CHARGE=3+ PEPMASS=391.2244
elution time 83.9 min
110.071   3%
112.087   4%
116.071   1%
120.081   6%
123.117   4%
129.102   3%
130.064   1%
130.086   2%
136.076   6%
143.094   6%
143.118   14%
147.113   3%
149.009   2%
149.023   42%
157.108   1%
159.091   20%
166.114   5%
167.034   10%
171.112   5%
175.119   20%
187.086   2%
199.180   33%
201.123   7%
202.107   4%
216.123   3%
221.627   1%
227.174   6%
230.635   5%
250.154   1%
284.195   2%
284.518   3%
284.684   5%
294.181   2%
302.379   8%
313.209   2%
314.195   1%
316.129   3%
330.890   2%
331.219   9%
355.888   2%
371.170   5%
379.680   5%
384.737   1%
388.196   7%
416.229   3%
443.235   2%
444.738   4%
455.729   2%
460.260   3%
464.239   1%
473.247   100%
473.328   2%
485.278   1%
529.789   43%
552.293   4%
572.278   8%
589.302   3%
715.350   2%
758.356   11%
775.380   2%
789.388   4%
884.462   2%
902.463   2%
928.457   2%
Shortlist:
* LLGLWEERR, 0.99
PTMs: none; Calculated mass: 1170.6509 Da; Error: +0.4 ppm; Intensity explained: 68%; Bond coverage: 8 of 8; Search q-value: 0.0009; Precursor neutral mass: 1170.651 Da
Peak assignments:
mz,ion
175.119,y1
331.219,y2
166.114,y2^2
460.260,y3
230.635,y3^2
589.302,y4
775.380,y5
388.196,y5^2
444.738,y6^2
473.247,y7^2
529.789,y8^2
227.174,b2
284.195,b3
157.108,y1-H2O
313.209,y2-H2O
314.195,y2-NH3
443.235,y3-NH3
221.627,y3-H2O^2
572.278,y4-NH3
758.356,y5-NH3
379.680,y5-NH3^2
928.457,y7-NH3
464.239,y7-H2O^2
199.180,a2
143.118,LG-CO internal
171.112,LG internal
316.129,WE internal
112.087,Imm-R-NH3
159.091,Imm-W

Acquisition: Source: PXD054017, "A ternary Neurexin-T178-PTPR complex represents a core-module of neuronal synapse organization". Organisms in this study: Mus musculus and Rattus norvegicus. The protease used was trypsin. Fragmentation method: HCD.